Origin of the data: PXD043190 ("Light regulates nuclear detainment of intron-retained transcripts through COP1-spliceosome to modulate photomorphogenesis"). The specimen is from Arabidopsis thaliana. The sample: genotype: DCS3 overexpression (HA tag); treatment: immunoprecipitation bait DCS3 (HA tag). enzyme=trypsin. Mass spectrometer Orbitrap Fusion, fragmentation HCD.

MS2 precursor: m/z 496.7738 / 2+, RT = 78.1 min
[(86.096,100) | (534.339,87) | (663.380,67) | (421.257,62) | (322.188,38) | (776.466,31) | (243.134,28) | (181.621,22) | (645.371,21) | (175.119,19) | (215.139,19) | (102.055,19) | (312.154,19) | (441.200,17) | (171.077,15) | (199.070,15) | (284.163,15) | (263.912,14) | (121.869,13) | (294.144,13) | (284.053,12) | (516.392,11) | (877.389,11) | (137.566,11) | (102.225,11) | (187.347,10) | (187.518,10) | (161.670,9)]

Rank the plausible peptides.
ESLELVFR
Probability: 99%

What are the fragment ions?
immonium L/I (86.096) | a1 (102.055) | y1 (175.119) | b2-H2O (199.070) | LE-CO internal (215.139) | LE internal (243.134) | b3-H2O (312.154) | y2 (322.188) | y3 (421.257) | b4-H2O (441.200) | y4 (534.339) | y5-H2O (645.371) | y5 (663.380) | y6 (776.466)

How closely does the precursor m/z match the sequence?
Calculation gives m/z 496.7742, hence an error of -0.8 ppm.

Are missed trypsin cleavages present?
There are none.

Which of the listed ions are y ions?
y1, y2, y3, y4, y5 and y6.

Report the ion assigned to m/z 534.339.
That peak, m/z 534.339, is y4: the last 4 residues (LVFR), charge 1+.